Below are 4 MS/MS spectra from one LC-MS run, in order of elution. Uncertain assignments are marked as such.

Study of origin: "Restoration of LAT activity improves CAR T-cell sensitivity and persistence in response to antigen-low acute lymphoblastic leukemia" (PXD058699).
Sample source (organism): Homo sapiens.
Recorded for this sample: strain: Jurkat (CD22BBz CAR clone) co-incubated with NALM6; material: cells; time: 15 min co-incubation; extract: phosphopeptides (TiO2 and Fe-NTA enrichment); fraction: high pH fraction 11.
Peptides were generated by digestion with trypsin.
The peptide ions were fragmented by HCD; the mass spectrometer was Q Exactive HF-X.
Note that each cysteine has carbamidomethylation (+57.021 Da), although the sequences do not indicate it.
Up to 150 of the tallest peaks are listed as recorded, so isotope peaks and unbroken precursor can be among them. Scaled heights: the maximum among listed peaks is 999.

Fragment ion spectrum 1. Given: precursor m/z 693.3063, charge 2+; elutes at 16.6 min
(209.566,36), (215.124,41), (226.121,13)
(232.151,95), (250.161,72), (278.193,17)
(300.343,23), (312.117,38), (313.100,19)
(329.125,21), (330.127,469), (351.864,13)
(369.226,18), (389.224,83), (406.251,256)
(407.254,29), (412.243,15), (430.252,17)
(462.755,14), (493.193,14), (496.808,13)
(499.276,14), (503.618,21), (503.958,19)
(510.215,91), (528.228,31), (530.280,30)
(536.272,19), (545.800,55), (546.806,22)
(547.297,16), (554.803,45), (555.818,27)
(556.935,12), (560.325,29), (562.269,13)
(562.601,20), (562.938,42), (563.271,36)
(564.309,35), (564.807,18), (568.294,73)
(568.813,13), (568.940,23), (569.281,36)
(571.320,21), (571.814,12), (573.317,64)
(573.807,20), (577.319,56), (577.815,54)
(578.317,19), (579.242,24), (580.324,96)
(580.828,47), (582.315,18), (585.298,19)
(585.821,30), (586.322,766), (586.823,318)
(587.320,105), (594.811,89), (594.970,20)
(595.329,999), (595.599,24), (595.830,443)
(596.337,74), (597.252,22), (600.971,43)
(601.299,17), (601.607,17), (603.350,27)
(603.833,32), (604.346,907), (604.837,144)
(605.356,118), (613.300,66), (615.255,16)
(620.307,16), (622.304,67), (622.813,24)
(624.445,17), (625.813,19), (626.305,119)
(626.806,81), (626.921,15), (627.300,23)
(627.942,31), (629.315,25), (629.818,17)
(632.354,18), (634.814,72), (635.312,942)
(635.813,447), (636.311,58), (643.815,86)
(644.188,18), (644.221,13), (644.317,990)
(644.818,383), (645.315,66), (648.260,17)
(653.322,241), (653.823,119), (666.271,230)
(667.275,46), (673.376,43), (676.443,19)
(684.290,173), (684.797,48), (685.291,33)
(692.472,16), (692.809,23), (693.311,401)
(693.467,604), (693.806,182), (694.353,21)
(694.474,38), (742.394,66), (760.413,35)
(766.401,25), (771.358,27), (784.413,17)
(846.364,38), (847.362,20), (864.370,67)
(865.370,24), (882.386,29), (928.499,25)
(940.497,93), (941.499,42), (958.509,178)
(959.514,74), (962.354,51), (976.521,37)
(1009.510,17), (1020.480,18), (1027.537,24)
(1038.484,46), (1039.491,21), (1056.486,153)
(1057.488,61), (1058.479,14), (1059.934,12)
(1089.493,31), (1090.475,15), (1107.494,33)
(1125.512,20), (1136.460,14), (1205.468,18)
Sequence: R[+6.0201]S[+79.9663]PTSS[+79.9663]PTPQR[+6.0201] - almost certain
Annotated peaks: precursor-H3PO4 2+ 644.317 | y5 604.346 | b2 330.127 | precursor-H3PO4 2+ isotope 644.818 | y3 406.251 | y9-H3PO4 958.509 | precursor-H2O 2+ 684.290 | y9 1056.486 | b2-H3PO4 232.151 | b4-H2O 510.215 | y3-NH3 389.224 | y9-H3PO4 isotope 959.514 | precursor-H3PO4 2+ 2nd isotope 645.315 | y9 isotope 1057.488 | b8-H2O 962.354 | precursor-H2O 2+ isotope 684.797 | y9-H2O 1038.484 | y6-H3PO4 673.376 | b2-H2O 312.117 | y7-H3PO4 760.413 | b10-H3PO4 1107.494 | b4 528.228 | b8-H3PO4 882.386 | y3 isotope 407.254 | y6 771.358 | b5-H2O 597.252 | y9-H2O isotope 1039.491 | y10-H3PO4 1125.512 | b2-NH3 313.100 | b10 1205.468 | b4-H3PO4 430.252 | b5 615.255

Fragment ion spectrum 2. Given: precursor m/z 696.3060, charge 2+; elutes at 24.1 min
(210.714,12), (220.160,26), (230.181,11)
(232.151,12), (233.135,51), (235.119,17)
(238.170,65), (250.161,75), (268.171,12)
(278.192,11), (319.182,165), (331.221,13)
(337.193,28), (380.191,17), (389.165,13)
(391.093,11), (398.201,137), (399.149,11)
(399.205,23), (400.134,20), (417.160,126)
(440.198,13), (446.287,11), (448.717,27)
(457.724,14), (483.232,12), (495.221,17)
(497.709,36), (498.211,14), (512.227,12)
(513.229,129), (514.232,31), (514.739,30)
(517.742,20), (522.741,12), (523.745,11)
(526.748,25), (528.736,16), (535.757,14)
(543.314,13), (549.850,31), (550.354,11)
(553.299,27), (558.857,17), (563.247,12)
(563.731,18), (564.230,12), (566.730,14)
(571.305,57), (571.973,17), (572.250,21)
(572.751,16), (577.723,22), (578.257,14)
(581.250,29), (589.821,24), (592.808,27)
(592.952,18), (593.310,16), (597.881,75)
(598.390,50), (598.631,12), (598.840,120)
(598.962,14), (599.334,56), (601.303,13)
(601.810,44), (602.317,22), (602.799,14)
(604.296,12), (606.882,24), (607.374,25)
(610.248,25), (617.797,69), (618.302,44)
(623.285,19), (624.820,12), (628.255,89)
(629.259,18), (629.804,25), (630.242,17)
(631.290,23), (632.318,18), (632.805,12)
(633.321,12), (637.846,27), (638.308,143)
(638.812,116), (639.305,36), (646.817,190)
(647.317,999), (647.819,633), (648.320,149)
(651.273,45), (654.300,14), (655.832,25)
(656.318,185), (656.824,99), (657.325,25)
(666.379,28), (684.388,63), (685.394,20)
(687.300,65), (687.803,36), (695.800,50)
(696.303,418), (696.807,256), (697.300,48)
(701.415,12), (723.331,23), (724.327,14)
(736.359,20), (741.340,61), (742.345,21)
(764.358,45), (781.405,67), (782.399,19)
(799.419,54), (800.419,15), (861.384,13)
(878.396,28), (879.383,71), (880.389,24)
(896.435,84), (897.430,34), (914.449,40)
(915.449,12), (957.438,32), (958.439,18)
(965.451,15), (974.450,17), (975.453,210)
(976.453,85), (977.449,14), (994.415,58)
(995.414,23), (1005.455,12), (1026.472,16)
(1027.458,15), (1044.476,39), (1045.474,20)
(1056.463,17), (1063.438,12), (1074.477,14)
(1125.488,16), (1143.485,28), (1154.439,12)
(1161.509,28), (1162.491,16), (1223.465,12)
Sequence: SR[+6.0201]S[+79.9663]PHLDDCSK[+4.0251] - almost certain
Annotated peaks: precursor-H3PO4 2+ 647.317 | precursor-H3PO4 2+ isotope 647.819 | precursor 2+ 696.303 | precursor 2+ isotope 696.807 | y8 975.453 | b3-H3PO4 319.182 | precursor-H3PO4 2+ 2nd isotope 648.320 | y3 398.201 | y4 513.229 | b3 417.160 | y5 628.255 | y8 isotope 976.453 | b8-H3PO4 896.435 | b2 250.161 | b7 879.383 | b7-H3PO4 781.405 | precursor-H2O 2+ 687.300 | y2 238.170 | y6 741.340 | b8 994.415 | b2-NH3 233.135 | b6 764.358 | b5 651.273 | y9-H3PO4 1044.476 | b8 2+ 497.709 | precursor-H2O 2+ isotope 687.803 | b8-H3PO4 isotope 897.430 | y8-H2O 957.438 | y4 isotope 514.232 | y7 878.396 | b6-H3PO4 666.379 | b8-H3PO4 2+ 448.717 | b5-H3PO4 553.299 | y2-H2O 220.160 | y5-H2O 610.248 | b7 isotope 880.389 | y3 isotope 399.205 | y6-H2O 723.331 | b8 isotope 995.414 | b9 2+ 577.723 | b10-H3PO4 2+ 572.250 | y6 isotope 742.345 | a6 736.359 | y9-H3PO4 isotope 1045.474 | b3-NH3 400.134 | y8-H2O isotope 958.439 | y5 isotope 629.259 | y4-H2O 495.221 | internal PH 235.119 | b9-H3PO4 1056.463 | y3-H2O 380.191 | b10-H3PO4 2+ isotope 572.751 | b9-H3PO4 2+ 528.736 | internal PHLDD 578.257 | y8 2nd isotope 977.449 | b8 2+ isotope 498.211 | a3 389.165 | b7 2+ 440.198 | b2-H2O 232.151 | b9 1154.439 | y9-H3PO4 2+ 522.741 | b10-H2O 1223.465 | internal DDC 391.093 | b3-H2O 399.149

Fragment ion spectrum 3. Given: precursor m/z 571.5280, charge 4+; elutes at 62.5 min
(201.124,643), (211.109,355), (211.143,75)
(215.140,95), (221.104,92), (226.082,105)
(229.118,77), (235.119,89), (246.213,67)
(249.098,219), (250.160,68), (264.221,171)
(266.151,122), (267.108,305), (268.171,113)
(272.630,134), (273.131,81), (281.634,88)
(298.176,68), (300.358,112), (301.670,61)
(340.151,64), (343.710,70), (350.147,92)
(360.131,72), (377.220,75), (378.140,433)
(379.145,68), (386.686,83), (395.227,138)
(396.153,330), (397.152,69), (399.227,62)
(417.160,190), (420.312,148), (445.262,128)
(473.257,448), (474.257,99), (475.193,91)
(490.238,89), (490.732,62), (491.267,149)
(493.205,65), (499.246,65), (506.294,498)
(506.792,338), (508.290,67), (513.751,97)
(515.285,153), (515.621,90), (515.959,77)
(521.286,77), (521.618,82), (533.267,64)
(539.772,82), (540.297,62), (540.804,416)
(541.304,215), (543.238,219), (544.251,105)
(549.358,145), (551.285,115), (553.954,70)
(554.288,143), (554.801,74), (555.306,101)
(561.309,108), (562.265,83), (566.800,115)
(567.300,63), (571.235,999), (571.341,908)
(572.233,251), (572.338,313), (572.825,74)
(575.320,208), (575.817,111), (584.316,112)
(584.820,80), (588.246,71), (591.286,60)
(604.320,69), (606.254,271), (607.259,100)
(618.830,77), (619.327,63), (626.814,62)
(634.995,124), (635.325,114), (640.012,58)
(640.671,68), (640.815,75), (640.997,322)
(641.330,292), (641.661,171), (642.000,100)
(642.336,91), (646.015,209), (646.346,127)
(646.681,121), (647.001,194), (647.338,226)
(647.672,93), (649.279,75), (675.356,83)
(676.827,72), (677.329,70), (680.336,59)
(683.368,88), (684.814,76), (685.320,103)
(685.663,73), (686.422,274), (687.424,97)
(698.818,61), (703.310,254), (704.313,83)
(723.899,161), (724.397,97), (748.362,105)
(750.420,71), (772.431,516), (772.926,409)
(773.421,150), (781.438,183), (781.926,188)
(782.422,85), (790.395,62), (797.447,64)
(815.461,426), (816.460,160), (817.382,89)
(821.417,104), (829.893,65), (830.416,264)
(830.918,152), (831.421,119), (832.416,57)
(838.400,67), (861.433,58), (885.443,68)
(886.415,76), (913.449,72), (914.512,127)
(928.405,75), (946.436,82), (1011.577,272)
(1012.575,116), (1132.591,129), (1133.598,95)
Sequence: EVEEHPPLSSS[+79.9663]PVEHEGVLK[+4.0251] - highly likely
Annotated peaks: a2 201.124 | y9 2+ 506.294 | internal EEH-H2O 378.140 | y7 815.461 | y10-H3PO4 2+ 540.804 | b2-H2O 211.109 | y9 2+ isotope 506.792 | internal EEH 396.153 | y6 686.422 | y9 1011.577 | b5-H2O 606.254 | y15 2+ 830.416 | b6-H2O 703.310 | y10-H3PO4 2+ isotope 541.304 | y15-H3PO4 2+ 781.438 | y2 264.221 | y7 isotope 816.460 | y15 2+ isotope 830.918 | y4 420.312 | y5 549.358 | internal PPLS 395.227 | y8 914.512 | y15 2+ 2nd isotope 831.421 | y9 isotope 1012.575 | y11-H3PO4 2+ 584.316 | b10-H2O 2+ 544.251 | y15-H2O 2+ 821.417 | b5-H2O isotope 607.259 | y6 isotope 687.424 | b6-H2O isotope 704.313 | y11-H3PO4 2+ isotope 584.820 | b2 229.118 | y18 3+ 685.663 | b8-H2O 913.449 | y12 2+ 676.827 | y12 2+ isotope 677.329 | y15 3+ 553.954 | y6 2+ 343.710 | internal EEH-H2O isotope 379.145 | internal PLS 298.176 | y2-H2O 246.213 | internal EEHP 493.205 | b3-H2O 340.151 | y7-H2O 797.447 | y7-H2O 2+ 399.227

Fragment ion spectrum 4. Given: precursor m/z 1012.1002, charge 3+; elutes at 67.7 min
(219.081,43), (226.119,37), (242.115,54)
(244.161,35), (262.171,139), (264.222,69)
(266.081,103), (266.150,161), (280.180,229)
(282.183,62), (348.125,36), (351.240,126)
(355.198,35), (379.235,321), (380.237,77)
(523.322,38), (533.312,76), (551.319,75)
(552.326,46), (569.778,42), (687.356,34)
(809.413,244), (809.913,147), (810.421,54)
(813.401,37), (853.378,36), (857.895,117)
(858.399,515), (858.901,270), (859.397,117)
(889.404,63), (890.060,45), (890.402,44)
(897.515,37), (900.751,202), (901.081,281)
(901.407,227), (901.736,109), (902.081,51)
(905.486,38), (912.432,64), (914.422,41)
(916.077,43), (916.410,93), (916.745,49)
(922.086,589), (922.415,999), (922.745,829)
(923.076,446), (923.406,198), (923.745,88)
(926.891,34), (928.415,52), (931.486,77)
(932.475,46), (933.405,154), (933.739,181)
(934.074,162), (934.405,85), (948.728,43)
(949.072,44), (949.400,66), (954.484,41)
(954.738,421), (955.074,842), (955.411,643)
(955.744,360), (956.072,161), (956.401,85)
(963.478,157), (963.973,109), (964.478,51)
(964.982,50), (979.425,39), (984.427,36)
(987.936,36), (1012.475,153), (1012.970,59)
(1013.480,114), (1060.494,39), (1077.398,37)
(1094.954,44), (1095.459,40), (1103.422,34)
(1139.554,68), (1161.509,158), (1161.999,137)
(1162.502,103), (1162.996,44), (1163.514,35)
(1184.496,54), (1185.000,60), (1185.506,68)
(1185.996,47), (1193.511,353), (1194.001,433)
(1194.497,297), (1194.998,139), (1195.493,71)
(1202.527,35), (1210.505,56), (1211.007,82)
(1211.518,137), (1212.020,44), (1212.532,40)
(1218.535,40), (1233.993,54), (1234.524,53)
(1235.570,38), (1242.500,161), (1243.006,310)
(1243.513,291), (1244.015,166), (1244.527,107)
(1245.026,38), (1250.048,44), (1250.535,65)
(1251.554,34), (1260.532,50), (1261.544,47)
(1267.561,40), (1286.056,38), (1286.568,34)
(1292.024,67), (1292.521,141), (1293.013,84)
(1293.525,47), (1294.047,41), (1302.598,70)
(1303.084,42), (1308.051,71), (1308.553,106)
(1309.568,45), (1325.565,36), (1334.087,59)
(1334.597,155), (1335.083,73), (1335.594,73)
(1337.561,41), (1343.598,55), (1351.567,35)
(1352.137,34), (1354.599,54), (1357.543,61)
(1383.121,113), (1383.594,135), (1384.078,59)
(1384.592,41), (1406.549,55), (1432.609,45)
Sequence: TAPPALPTGYDSEEEEES[+79.9663]R[+6.0201]PM[+15.9949]SYDEK[+4.0251] - about even; else TAPPALPTGYDS[+79.9663]EEEEESR[+6.0201]PM[+15.9949]SYDEK[+4.0251] - less likely; else TAPPALPTGYDSEEEEESR[+6.0201]PM[+15.9949]S[+79.9663]YDEK[+4.0251] - less likely
Annotated peaks (top candidate): y24 3+ isotope 955.074 | y24 3+ 2nd isotope 955.411 | y24 3+ 954.738 | y24 3+ 3rd isotope 955.744 | y20-H3PO4 2+ 1193.511 | y20 2+ isotope 1243.006 | y20 2+ 2nd isotope 1243.513 | y2 280.180 | y20 2+ 3rd isotope 1244.015 | y20 2+ 1242.500 | y23-H3PO4 2+ isotope 1334.597 | y2-H2O 262.171 | b6-H2O 533.312 | b6 551.319 | y7 889.404 | y23-H3PO4 2+ 1334.087 | y20-NH3 2+ 1233.993 | b6 isotope 552.326 | y21-H3PO4 2+ 1250.048 | y7 isotope 890.402 | precursor-H3PO4 3+ 979.425 | a6 523.322 | y22-H2O 2+ 1325.565 | y15-H3PO4 2+ 926.891